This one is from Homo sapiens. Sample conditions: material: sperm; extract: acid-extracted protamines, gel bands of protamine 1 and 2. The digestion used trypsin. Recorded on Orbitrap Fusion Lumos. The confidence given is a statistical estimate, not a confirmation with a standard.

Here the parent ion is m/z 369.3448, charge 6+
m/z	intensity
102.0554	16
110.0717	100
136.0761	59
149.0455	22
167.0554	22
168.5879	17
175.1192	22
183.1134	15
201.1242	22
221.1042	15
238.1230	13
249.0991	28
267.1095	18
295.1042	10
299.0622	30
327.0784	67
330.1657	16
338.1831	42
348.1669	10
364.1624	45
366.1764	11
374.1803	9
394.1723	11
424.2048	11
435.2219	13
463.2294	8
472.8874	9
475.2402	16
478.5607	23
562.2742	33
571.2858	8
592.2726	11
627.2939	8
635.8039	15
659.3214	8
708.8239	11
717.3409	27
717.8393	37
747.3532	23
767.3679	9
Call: SPEHVEVYERTHGQSHYR [0.90]
Mods: none
Monoisotopic mass: 2210.0253 Da
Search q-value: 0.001
Organism: Homo sapiens
Peptide ends: one end was not made by the enzyme
Residues whose order the peaks leave open: S1-V7, R10-H12, G13-Q14
Annotated peaks:
102.0554	16	immonium E
110.0717	100	immonium H
136.0761	59	immonium Y
149.0455	22	?
167.0554	22	?
168.5879	17	?
175.1192	22	y1
183.1134	15	?
201.1242	22	?
221.1042	15	?
238.1230	13	y3++
249.0991	28	internal EH-H2O
267.1095	18	internal EH
295.1042	10	?
299.0622	30	?
327.0784	67	?
330.1657	16	?
338.1831	42	y2
348.1669	10	internal EHV-H2O
364.1624	45	internal PEH
366.1764	11	internal EHV
374.1803	9	y6++
394.1723	11	?
424.2048	11	y10+++
435.2219	13	?
463.2294	8	internal PEHV
472.8874	9	?
475.2402	16	y3
478.5607	23	y11+++
562.2742	33	y4
571.2858	8	y9++
592.2726	11	internal PEHVE
627.2939	8	y10-NH3++
635.8039	15	y10++
659.3214	8	?
708.8239	11	y11-NH3++
717.3409	27	y11++
717.8393	37	y11++ 13C
747.3532	23	y6
767.3679	9	?